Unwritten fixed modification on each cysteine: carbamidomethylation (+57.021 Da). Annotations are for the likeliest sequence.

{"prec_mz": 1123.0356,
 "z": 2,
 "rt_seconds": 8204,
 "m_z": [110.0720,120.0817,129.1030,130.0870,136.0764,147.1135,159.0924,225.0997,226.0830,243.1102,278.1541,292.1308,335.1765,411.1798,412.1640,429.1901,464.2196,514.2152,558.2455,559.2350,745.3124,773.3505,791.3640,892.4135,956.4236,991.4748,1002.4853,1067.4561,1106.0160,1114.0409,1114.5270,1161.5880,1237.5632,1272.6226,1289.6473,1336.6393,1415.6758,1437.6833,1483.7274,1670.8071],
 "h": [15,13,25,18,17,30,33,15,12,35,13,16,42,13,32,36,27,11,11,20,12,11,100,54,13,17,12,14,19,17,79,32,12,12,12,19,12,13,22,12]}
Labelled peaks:
110.0720,imm(H)
120.0817,imm(F)
129.1030,y1-H2O
130.0870,y1-NH3
147.1135,y1
159.0924,imm(W)
225.0997,b2-H2O
226.0830,b2-NH3
243.1102,b2
278.1541,y2
335.1765,y3
411.1798,b3-H2O
412.1640,b3-NH3
429.1901,b3
464.2196,y4
514.2152,int(PTEEG)
558.2455,b4-H2O
559.2350,b4-NH3
745.3124,b5-NH3
773.3505,y7-H2O
791.3640,y7
892.4135,y8
956.4236,b7
991.4748,y9
1067.4561,b8-NH3
1114.5270,precursor-NH3++
1161.5880,y11
1237.5632,b10-NH3
1272.6226,y12-NH3
1289.6473,y12
1336.6393,b11-NH3
1437.6833,b12-NH3
1483.7274,y14
Suggested sequence: QNWFWGHQGLVTPTEEGMK
Probability correct: 99%
PTMs: none
Formula: C102H145N27O29S
Theoretical neutral mass: 2244.0422 Da
Share of listed intensity explained: 89%
Bonds covered: 12 of 18
Protein: Cytochrome P450 4F11 (CYP4F11, Q9HBI6)
Observed mass: 2244.057 Da
Order not shown by the fragments: Q1-N2, F4-W5, G6-H7, G9-L10, P13-E15

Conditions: Source organism: Homo sapiens. Protease for the digest: trypsin. For these spectra the fragmentation method was HCD.